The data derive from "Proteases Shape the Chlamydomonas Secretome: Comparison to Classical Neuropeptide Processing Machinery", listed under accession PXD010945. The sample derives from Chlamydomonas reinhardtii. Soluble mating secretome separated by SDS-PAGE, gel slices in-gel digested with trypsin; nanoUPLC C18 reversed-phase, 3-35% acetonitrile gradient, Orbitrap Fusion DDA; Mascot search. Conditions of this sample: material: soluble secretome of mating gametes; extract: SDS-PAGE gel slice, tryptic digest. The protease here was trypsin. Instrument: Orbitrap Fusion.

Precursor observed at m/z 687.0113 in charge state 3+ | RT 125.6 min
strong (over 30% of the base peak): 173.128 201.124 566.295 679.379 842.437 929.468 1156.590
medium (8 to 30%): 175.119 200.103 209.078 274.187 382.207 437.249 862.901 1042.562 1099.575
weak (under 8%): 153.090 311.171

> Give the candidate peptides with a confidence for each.
SLAGAVGEAM(+15.99)GGLSYLEYVR [very strong]

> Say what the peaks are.
- a2, 173.128
- y1, 175.119
- int. AGA, 200.103
- b2, 201.124
- y2, 274.187
- b4-H2O, 311.171
- b5-H2O, 382.207
- y3, 437.249
- y4, 566.295
- y5, 679.379
- y6, 842.437
- y7, 929.468
- y8, 1042.562
- y9, 1099.575
- y10, 1156.590